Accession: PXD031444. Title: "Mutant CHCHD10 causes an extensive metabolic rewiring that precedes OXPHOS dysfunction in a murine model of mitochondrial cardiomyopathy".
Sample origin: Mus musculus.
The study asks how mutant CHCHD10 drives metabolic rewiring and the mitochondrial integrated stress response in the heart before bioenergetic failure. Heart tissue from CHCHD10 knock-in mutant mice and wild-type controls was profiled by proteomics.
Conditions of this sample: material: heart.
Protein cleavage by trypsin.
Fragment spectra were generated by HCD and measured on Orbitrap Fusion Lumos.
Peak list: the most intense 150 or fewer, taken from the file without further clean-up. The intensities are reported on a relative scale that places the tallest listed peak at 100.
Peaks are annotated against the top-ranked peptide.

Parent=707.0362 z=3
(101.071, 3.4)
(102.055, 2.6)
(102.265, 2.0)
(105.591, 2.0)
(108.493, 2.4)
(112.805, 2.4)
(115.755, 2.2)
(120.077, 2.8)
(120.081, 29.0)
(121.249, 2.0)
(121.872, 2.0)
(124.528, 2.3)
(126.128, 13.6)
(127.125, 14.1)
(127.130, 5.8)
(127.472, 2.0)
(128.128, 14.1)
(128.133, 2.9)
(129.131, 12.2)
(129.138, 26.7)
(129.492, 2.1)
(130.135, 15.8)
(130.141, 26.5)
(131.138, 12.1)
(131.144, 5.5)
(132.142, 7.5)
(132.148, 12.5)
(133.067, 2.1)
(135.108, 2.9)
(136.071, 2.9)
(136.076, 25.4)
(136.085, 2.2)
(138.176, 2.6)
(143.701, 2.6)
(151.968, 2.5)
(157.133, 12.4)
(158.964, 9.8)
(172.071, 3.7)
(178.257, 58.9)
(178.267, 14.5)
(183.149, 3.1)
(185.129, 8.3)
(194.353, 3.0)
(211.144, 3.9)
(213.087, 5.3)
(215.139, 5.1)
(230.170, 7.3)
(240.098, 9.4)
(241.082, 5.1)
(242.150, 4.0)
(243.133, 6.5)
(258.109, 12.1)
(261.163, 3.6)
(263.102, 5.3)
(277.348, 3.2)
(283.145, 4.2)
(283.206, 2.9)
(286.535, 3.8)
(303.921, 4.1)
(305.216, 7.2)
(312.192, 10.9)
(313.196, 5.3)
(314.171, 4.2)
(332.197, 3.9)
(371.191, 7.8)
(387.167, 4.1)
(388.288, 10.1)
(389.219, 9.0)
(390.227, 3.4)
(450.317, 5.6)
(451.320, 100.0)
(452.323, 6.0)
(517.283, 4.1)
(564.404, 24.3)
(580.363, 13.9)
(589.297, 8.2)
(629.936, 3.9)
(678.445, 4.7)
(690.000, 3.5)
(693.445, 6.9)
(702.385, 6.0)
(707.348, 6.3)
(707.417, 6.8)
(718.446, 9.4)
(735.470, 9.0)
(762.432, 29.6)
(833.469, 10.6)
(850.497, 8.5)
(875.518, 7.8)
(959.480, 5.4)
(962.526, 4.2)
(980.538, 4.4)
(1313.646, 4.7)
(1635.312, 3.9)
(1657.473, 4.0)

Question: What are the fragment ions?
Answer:
mz,ion
451.32,y1
120.08,Imm-F
129.14,tag reporter
130.14,tag reporter
136.08,Imm-Y
564.40,y2
130.14,tag reporter
128.13,tag reporter
127.13,tag reporter
126.13,tag reporter
132.15,tag reporter
157.13,a2
129.13,tag reporter
258.11,internal EQ
131.14,tag reporter
833.47,y5-NH3
240.10,internal EQ-H2O
718.45,y4-NH3
389.22,internal QFL
735.47,y4
850.50,y5
185.13,b2
589.30,b5
371.19,internal LEQ
132.14,tag reporter
305.22,tag ion
243.13,internal LE
452.32,y1 isotope
702.39,b6
127.13,tag reporter
131.14,tag reporter
959.48,b8
263.10,internal FD
215.14,internal LE-CO
678.45,y3
980.54,y6-NH3
314.17,b3
242.15,internal LQ
172.07,internal GN
101.07,Imm-Q
128.13,tag reporter
102.06,Imm-E

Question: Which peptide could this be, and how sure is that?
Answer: ALEQFLQEYFDGNLK[TMTpro]
Match probability: 90%

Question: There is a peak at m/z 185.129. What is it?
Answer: m/z 185.129 corresponds to b2, i.e. the first 2 residues (AL), charge 1+.

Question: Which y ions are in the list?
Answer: y1, y2, y3, y4 and y5.

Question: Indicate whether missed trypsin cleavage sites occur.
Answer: There are none.